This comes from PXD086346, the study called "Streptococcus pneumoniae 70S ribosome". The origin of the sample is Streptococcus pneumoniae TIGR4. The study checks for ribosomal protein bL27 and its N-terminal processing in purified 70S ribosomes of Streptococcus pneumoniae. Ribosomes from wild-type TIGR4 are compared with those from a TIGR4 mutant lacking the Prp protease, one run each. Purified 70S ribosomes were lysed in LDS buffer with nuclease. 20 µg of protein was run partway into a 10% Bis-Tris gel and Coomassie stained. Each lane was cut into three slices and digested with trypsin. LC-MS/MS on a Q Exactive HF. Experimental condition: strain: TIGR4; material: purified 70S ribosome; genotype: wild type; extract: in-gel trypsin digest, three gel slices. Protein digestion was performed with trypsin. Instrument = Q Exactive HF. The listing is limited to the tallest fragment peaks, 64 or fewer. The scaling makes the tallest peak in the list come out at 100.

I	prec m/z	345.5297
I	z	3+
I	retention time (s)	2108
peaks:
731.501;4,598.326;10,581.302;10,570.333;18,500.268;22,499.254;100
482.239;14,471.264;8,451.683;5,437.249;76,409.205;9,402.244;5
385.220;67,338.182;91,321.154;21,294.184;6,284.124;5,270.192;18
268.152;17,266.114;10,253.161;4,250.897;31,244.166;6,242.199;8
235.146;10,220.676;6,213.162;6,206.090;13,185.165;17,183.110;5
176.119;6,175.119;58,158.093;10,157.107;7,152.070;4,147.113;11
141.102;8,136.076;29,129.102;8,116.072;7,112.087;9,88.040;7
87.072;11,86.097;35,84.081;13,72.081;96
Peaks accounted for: 175.119 (y_1), 338.182 (y_2), 437.249 (y_3), 270.192 (b_2), 385.220 (b_3), 598.326 (b_5), 157.107 (y_1-H2O), 158.093 (y_1-NH3), 321.154 (y_2-NH3), 253.161 (b_2-NH3), 482.239 (b_4-NH3), 581.302 (b_5-NH3), 242.199 (a_2), 570.333 (a_5), 72.081 (Imm-V), 86.097 (Imm-L/I), 88.040 (Imm-D), 112.087 (Imm-R-NH3), 136.076 (Imm-Y)
Call: RLDNVVYR
Match probability: 0.99
PTMs: none | Monoisotopic mass: 1033.5669 Da | Mass error: +0.4 ppm | Backbone bonds with an ion: 5 of 7 | From protein: Small ribosomal subunit protein uS4 (rpsD, P66565) | Location: 94-101